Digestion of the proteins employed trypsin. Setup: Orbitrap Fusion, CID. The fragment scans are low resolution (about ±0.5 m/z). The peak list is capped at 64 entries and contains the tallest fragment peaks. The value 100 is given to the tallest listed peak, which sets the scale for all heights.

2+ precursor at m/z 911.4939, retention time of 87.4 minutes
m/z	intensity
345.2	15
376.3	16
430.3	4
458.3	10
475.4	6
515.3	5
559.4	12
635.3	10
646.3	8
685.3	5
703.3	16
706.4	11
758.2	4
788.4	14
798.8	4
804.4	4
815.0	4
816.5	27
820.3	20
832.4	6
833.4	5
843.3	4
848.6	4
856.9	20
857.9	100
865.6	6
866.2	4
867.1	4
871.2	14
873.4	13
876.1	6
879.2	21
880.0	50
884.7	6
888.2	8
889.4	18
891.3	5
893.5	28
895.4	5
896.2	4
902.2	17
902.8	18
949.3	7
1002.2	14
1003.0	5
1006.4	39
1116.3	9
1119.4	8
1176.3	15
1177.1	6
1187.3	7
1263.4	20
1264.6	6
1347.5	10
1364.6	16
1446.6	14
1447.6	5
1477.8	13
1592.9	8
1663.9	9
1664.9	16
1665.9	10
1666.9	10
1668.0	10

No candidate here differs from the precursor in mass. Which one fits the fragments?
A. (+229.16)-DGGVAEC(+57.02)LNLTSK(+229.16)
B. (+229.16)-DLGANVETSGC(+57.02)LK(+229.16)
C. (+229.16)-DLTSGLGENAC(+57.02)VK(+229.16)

Which one? C, (+229.16)-DLTSGLGENAC(+57.02)VK(+229.16). The counts of b and y ions that match are 6 for A, 9 for B and 24 for C.

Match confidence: firm
Assigned peaks: {"376.3": "y1", "475.4": "y2", "635.3": "y3", "706.4": "y4", "820.3": "y5", "949.3": "y6", "1006.4": "y7", "1119.4": "y8", "1263.4": "y10", "1364.6": "y11", "1477.8": "y12", "345.2": "b1", "458.3": "b2", "559.4": "b3", "646.3": "b4", "703.3": "b5", "816.5": "b6", "873.4": "b7", "1116.3": "b9", "1347.5": "b11", "1446.6": "b12", "685.3": "b5-H2O", "430.3": "a2", "788.4": "a6", "902.2": "parent-H2O²⁺", "1264.6": "y10+i", "1447.6": "b12+i"}